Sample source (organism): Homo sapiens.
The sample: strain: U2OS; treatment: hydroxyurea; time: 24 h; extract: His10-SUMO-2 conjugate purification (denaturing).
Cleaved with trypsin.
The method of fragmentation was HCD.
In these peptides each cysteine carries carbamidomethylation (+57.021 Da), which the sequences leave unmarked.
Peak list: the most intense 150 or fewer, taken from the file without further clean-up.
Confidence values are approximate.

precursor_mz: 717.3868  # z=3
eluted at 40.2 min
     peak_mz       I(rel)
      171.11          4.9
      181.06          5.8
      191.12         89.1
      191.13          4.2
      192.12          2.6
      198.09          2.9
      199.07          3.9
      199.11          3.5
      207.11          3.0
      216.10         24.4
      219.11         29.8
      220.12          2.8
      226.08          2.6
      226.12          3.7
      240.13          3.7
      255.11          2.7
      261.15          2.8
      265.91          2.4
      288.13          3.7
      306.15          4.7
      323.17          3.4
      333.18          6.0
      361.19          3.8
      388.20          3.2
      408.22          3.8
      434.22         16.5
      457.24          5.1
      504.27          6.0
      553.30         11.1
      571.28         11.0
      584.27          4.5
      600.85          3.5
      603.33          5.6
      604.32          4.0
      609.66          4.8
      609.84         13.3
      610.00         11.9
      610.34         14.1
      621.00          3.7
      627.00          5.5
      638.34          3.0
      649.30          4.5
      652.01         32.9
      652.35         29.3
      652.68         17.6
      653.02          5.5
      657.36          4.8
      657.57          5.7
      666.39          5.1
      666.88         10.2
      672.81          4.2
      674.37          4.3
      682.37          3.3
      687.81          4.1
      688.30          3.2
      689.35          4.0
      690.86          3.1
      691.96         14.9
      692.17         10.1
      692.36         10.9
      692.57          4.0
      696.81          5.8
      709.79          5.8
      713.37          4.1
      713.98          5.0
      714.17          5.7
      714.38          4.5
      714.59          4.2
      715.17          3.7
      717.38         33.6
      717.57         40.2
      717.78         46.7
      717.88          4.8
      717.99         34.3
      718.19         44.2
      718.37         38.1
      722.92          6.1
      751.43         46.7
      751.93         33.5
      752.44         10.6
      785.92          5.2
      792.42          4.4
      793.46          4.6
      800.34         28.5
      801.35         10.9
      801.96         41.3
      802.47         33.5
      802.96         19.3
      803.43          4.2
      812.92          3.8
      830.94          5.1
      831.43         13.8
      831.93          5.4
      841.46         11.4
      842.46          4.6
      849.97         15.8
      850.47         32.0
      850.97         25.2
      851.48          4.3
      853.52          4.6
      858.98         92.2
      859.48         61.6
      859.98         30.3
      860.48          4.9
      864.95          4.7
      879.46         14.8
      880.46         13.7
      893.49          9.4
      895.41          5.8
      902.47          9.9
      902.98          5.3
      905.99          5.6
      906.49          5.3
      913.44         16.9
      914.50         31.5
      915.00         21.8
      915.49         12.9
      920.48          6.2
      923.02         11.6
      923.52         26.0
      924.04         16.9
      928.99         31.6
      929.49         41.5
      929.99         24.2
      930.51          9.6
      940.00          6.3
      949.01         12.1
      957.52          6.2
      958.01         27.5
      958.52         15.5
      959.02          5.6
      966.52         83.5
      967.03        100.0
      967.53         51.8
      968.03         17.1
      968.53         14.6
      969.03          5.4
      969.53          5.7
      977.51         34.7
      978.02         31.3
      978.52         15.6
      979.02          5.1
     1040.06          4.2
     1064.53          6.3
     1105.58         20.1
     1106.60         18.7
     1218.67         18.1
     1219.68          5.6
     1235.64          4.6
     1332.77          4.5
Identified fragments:
333.18 → y3
434.22 → y4
571.28 → y5
1105.58 → y9
553.30 → y9^2+
1218.67 → y10
609.84 → y10^2+
666.39 → y11^2+
722.92 → y12^2+
751.43 → y13^2+
801.96 → y14^2+
923.02 → y16^2+
966.52 → y17^2+
1040.06 → y18^2+
219.11 → b2
306.15 → b3
649.30 → b6
858.98 → b15^2+
914.50 → y16-NH3^2+
957.52 → y17-H2O^2+
958.01 → y17-NH3^2+
288.13 → b3-H2O
688.30 → b7-H2O
849.97 → b15-H2O^2+
850.47 → b15-NH3^2+
928.99 → b17-H2O^2+
929.49 → b17-NH3^2+
191.12 → a2
171.11 → int GL
198.09 → int SQ-H2O
216.10 → int SQ
192.12 → a2 isotope
220.12 → b2 isotope
610.34 → y10^2+ isotope
751.93 → y13^2+ isotope
752.44 → y13^2+ 2nd isotope
850.97 → b15-NH3^2+ isotope
851.48 → b15-NH3^2+ 2nd isotope
859.48 → b15^2+ isotope
859.98 → b15^2+ 2nd isotope
860.48 → b15^2+ 3rd isotope
915.00 → y16-NH3^2+ isotope
915.49 → y16-NH3^2+ 2nd isotope
929.99 → b17-NH3^2+ isotope
958.52 → y17-NH3^2+ isotope
959.02 → y17-NH3^2+ 2nd isotope
967.03 → y17^2+ isotope
967.53 → y17^2+ 2nd isotope
968.03 → y17^2+ 3rd isotope
1106.60 → y9 isotope
First choice: AFSQNTGLILHQRIHTGEK
Confidence: very strong, 99%
Alternatives: none found
Precursor error: -0.3 ppm; Share of listed intensity explained: 54%; Backbone bonds with an ion: 12 of 18; Source protein: Zinc finger protein with KRAB and SCAN domains 8 (ZKSCAN8, Q15776); Stretches of unproven order: Q4-N5, H11-I14, G17-K19